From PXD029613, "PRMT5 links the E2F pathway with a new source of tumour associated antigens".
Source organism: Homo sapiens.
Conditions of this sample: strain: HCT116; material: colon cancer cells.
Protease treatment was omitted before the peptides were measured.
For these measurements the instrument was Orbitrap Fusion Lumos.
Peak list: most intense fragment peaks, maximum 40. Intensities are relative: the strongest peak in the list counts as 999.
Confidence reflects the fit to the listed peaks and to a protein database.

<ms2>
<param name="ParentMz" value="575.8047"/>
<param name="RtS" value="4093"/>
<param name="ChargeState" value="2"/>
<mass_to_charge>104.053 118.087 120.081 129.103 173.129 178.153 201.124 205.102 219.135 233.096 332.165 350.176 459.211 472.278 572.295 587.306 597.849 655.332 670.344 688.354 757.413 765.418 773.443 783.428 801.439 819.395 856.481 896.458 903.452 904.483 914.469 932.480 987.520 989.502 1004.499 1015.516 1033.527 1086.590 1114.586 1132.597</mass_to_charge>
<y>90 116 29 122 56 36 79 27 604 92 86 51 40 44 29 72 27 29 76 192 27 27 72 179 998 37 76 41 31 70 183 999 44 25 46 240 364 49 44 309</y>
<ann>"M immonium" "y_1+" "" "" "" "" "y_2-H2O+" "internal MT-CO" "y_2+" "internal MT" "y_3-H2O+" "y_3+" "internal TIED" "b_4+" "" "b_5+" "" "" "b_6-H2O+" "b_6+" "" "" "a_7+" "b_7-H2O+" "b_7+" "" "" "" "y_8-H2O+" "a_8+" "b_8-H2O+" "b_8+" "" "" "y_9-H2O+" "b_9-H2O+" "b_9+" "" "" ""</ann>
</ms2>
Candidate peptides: {"KTIEDTLMTV": "near certain, 99%"}
Calculated monoisotopic mass: 1149.5951 Da; Precursor error: -0.2 ppm; Backbone bonds with an ion: 6 of 9; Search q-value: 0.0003; Protein: Arfaptin-1 (ARFIP1, P53367); Location: 248-257; Organism: Homo sapiens; Observed mass: 1149.595 Da